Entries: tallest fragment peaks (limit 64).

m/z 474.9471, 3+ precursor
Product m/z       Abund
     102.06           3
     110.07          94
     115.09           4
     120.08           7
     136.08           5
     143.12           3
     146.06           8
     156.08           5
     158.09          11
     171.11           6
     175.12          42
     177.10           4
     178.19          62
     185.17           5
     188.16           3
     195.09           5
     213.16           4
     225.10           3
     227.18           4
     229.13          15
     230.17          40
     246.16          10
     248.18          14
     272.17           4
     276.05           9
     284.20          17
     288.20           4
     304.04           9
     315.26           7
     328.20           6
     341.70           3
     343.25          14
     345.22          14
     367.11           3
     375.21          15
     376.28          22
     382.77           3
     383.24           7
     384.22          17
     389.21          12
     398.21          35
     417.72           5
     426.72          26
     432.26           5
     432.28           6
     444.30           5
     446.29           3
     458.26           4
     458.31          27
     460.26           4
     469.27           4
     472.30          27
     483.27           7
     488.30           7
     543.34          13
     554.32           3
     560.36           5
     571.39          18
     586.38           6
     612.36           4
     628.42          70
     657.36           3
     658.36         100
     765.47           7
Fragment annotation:
658.36	b4
110.07	imm H
628.42	y6
175.12	y1
230.17	whole tag
398.21	b5++
458.31	y4
472.30	b2
426.72	b6++
571.39	y5
284.20	int. GLL
229.13	y2-NH3
345.22	y3
343.25	b1
543.34	b3
389.21	b5-H2O++
158.09	y1-NH3
246.16	y2
765.47	y7
315.26	a1
483.27	b7++
383.24	y7++
328.20	y3-NH3
171.11	int. GL
444.30	a2
185.17	int. LV-CO
417.72	b6-H2O++
195.09	int. HG
227.18	int. LL
469.27	p-NH3+++
213.16	int. LV
143.12	int. GL-CO
102.06	imm E
Top candidate: [TMT6plex]-LEAN[Deamidated]HGLLVAR, probability 99%
Theoretical neutral mass: 1421.8194 Da; Error: +0.1 ppm; Backbone bonds with an ion: 10 of 10; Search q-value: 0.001; Organism: Homo sapiens; Precursor neutral mass: 1421.819 Da; Stretches of unproven order: none

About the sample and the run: Derived from Homo sapiens. Proteins were cut into peptides with trypsin. The peptide ions were fragmented by HCD; the mass spectrometer was Q Exactive.